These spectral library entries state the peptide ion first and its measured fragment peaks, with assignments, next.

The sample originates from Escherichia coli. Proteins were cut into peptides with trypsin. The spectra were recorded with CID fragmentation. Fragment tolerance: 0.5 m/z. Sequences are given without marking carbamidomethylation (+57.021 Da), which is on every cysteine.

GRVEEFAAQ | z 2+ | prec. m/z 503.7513
mz 147.04 abund 88 y1; mz 175.14 abund 18; mz 187.12 abund 46;
mz 201.05 abund 35 y2-NH3; mz 215.15 abund 24; mz 218.17 abund 150 y2;
mz 282.01 abund 17; mz 289.19 abund 84 y3; mz 304.18 abund 27;
mz 357.19 abund 18; mz 397.25 abund 38; mz 402.11 abund 32;
mz 416.98 abund 29; mz 421.71 abund 16; mz 430.66 abund 117 b8++;
mz 431.27 abund 65; mz 433.16 abund 28; mz 436.18 abund 85 y4;
mz 437.25 abund 22 y4 M+1; mz 439.46 abund 45; mz 442.37 abund 45 b4;
mz 443.31 abund 16 b4 M+1; mz 446.30 abund 18; mz 453.89 abund 20;
mz 458.11 abund 25; mz 459.17 abund 48; mz 460.26 abund 33;
mz 461.38 abund 18; mz 467.24 abund 18; mz 468.29 abund 32;
mz 473.02 abund 16; mz 474.23 abund 16; mz 476.30 abund 54;
mz 481.48 abund 31; mz 482.64 abund 31; mz 484.07 abund 24;
mz 485.37 abund 116; mz 486.29 abund 134; mz 487.17 abund 24;
mz 488.41 abund 42; mz 489.25 abund 54; mz 490.29 abund 26;
mz 491.22 abund 18; mz 492.19 abund 21; mz 493.36 abund 25;
mz 494.47 abund 206; mz 495.22 abund 273; mz 496.13 abund 21;
mz 497.38 abund 29; mz 498.17 abund 21; mz 565.33 abund 25 y5;
mz 571.27 abund 80 b5; mz 572.25 abund 18 b5 M+1; mz 597.01 abund 16;
mz 630.35 abund 27; mz 708.37 abund 16; mz 718.31 abund 192 b6;
mz 719.39 abund 76 b6 M+1; mz 789.39 abund 410 b7; mz 790.37 abund 169 b7 M+1;
mz 793.47 abund 158 y7; mz 860.41 abund 1000 b8; mz 861.44 abund 365 b8 M+1;
mz 862.35 abund 27
Est. probability: 99%

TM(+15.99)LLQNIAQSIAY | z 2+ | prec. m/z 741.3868
mz 253.20 abund 49 y2; mz 453.21 abund 74 y4; mz 475.04 abund 43;
mz 515.19 abund 44; mz 519.27 abund 51; mz 542.29 abund 42;
mz 549.87 abund 190; mz 558.90 abund 90; mz 581.29 abund 52 y5;
mz 596.55 abund 44; mz 601.30 abund 62; mz 603.25 abund 61 b5;
mz 606.26 abund 813; mz 606.90 abund 291; mz 610.42 abund 45;
mz 615.40 abund 370; mz 619.41 abund 44; mz 620.42 abund 47;
mz 623.81 abund 42; mz 627.38 abund 49; mz 628.35 abund 58;
mz 641.99 abund 142; mz 643.09 abund 49; mz 650.84 abund 1000;
mz 651.44 abund 476; mz 652.29 abund 334 y6; mz 653.23 abund 69 y6 M+1;
mz 667.87 abund 44; mz 668.94 abund 43; mz 674.57 abund 41;
mz 697.46 abund 83; mz 698.52 abund 48; mz 708.65 abund 47;
mz 713.21 abund 118; mz 717.39 abund 63 b6; mz 718.50 abund 68;
mz 719.54 abund 79; mz 722.63 abund 43; mz 723.31 abund 199;
mz 724.26 abund 98; mz 726.96 abund 53; mz 729.28 abund 182;
mz 732.23 abund 178 parent-H2O++; mz 733.00 abund 117; mz 808.63 abund 50;
mz 830.46 abund 391 b7; mz 831.46 abund 138 b7 M+1; mz 836.58 abund 53;
mz 879.38 abund 78 y8; mz 884.42 abund 54 b8-NH3; mz 901.47 abund 85 b8;
mz 965.38 abund 45; mz 1007.55 abund 66 y9; mz 1029.57 abund 180 b9;
mz 1030.52 abund 49 b9 M+1; mz 1037.54 abund 47; mz 1038.59 abund 49;
mz 1086.52 abund 63; mz 1098.57 abund 109 b10-H2O; mz 1099.69 abund 42;
mz 1116.56 abund 79 b10; mz 1229.73 abund 203 b11; mz 1230.69 abund 65 b11 M+1;
mz 1246.57 abund 57
Est. probability: 99%